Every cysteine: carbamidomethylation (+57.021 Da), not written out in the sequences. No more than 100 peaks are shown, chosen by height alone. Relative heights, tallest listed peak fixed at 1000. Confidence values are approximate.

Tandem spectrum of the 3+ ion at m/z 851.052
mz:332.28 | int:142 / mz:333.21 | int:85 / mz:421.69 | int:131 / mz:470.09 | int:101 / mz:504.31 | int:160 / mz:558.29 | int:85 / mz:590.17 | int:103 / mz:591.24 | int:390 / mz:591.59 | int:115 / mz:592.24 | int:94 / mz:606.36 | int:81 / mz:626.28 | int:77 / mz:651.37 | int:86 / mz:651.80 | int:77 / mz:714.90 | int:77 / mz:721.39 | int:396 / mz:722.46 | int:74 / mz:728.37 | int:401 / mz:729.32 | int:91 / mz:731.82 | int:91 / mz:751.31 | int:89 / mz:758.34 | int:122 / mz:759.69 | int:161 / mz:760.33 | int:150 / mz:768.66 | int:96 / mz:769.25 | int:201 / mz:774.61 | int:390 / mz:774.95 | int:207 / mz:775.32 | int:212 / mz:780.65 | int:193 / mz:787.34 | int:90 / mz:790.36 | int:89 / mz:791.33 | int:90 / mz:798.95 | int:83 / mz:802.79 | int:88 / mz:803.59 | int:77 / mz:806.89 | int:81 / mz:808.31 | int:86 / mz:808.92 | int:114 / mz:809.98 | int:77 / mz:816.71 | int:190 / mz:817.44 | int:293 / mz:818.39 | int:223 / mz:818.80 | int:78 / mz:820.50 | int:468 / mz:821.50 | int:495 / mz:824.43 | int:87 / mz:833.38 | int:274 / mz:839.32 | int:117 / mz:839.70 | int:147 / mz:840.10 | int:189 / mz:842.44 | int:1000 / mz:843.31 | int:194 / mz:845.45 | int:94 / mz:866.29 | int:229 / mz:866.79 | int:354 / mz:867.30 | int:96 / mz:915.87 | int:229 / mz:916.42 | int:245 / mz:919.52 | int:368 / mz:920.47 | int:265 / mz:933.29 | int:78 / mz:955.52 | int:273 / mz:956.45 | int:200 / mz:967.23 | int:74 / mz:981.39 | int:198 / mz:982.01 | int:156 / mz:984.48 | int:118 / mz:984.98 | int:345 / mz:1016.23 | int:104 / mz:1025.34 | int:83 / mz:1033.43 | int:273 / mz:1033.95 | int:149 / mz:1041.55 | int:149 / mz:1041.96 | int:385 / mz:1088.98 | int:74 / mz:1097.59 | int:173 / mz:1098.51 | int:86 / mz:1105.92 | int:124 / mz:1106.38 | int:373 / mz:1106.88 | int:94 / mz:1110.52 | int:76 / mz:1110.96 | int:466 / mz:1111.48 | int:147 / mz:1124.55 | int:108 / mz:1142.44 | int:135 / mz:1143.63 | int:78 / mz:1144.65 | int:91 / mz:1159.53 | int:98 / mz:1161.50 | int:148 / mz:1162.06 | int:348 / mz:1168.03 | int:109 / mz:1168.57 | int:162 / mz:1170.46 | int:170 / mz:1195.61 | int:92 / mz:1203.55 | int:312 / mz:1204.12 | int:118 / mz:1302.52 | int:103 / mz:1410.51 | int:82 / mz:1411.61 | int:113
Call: VLQENHVVNGCCWLNHSGDNAK (99%)
Theoretical neutral mass: 2550.1492 Da; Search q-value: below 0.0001; Species: Prymnesium parvum
Annotation: {"332.28": "y3", "504.31": "y5", "591.24": "y6", "728.37": "y7", "842.44": "y8", "421.69": "y8(2+)", "955.52": "y9", "651.37": "y11(2+)", "866.79": "y15(2+)", "915.87": "y16(2+)", "984.48": "y17(2+)", "1041.55": "y18(2+)", "1106.38": "y19(2+)", "721.39": "b6", "820.50": "b7", "919.52": "b8", "626.28": "b11(2+)", "798.95": "b13(2+)", "1110.96": "b19(2+)", "824.43": "y8-H2O", "1124.55": "y10-NH3", "729.32": "y7 iso1", "843.31": "y8 iso1", "920.47": "b8 iso1", "956.45": "y9 iso1"}

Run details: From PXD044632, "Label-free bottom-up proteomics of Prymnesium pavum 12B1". Sample: Prymnesium parvum. Experimental condition: strain: 12B1; material: lyophilized cell pellet; extract: tryptic peptides (urea/SDS lysate). Protease used: trypsin. Peptides were fragmented with CID and the spectra were recorded on Orbitrap Fusion. Fragments were measured at unit resolution, so match them within 0.5 m/z.